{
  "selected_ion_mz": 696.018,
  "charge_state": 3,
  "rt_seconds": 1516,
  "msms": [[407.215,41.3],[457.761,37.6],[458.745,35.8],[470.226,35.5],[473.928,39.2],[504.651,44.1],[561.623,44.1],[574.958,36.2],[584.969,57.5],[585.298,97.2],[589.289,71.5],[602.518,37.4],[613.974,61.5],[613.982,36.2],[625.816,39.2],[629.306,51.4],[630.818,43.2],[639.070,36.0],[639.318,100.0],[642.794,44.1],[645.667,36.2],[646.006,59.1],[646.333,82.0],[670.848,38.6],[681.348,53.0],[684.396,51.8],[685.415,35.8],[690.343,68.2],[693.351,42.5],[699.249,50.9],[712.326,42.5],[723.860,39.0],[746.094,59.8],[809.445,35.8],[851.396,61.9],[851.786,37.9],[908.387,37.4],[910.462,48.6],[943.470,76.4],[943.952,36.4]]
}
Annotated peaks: b12++ (639.318) | y18++ (943.470) | precursor-NH3+++ (690.343) | y16++ (851.396) | y9 (910.462)
Top hit: VTLASHHPADFTPAVHASLD
Assignment confidence: 60%
Other candidates: none close
Precursor neutral mass: 2085.032 Da

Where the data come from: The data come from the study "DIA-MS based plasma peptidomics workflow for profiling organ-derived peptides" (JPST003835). Species of origin: Mus musculus. Sample conditions: material: liver; extract: endogenous peptide extract. Proteolytic digestion was not part of the sample preparation. Spectra were acquired on timsTOF HT.